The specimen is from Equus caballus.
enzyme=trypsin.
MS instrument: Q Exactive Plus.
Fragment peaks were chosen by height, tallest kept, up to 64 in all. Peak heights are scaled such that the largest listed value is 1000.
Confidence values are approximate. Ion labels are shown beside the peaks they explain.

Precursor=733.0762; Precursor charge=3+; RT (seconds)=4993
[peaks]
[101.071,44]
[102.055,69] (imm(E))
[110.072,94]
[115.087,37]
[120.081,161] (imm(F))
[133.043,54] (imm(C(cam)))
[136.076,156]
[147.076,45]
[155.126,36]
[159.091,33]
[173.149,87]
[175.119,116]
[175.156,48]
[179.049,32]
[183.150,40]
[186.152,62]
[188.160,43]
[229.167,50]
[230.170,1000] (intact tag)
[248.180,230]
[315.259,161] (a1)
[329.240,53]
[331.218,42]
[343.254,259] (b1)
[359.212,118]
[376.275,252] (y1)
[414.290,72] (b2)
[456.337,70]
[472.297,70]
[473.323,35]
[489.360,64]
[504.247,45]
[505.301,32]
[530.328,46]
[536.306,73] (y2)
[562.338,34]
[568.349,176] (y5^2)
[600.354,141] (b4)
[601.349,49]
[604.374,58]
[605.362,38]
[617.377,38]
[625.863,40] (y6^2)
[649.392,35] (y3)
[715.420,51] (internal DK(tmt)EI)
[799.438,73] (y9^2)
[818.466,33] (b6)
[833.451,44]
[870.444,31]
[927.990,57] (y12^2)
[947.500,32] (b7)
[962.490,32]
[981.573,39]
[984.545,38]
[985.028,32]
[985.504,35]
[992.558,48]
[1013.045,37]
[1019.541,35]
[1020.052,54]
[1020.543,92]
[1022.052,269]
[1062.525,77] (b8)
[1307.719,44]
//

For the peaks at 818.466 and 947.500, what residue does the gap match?
The two peaks differ by 129.034; this matches glutamate (E), residue mass 129.043.

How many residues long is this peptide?
Residues: 13.

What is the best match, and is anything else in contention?
(tmt)-LAADFAEDK(tmt)EIC(cam)K(tmt)
P(correct): 0.99

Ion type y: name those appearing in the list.
y1, y2, y3, y5, y6, y9 and y12.

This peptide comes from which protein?
Albumin (ALB, P35747), residues 328 to 340.

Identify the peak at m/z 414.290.
The ion observed at m/z 414.290 is b2. It represents the first 2 residues (LA), charge 1+.

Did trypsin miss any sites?
The chain stayed uncut after K9, which makes 1.